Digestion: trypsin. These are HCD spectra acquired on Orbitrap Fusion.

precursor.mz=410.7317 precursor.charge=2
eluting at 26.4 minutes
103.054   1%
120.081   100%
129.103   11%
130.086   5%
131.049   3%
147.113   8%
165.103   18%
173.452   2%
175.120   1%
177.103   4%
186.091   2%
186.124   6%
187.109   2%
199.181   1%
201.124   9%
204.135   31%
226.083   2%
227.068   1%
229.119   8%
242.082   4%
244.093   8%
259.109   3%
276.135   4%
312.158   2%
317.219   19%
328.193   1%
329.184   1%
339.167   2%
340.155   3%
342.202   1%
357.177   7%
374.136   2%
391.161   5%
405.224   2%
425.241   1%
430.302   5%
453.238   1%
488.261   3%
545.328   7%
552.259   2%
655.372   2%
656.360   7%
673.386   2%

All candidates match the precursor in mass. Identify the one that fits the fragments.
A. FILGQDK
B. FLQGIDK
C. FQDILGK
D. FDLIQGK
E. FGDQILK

C, peptide FQDILGK. The b and y ions that match come to 2 for A, 2 for B, 8 for C, 3 for D and 2 for E.

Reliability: almost certain, 99%
Identified fragments: 120.081: immonium F, 204.135: y2, 317.219: y3, 129.103: y1-H2O, 201.124: internal-DI-CO, 244.093: internal-QD, 147.113: y1, 229.119: internal-DI, 656.360: y6-NH3, 357.177: internal-QDI, 545.328: y5, 186.124: y2-H2O, 391.161: b3, 130.086: y1-NH3, 430.302: y4, 276.135: b2, 259.109: b2-NH3, 673.386: y6, 374.136: b3-NH3, 187.109: y2-NH3, 655.372: y6-H2O, 342.202: internal-DIL, 328.193: y6-H2O^2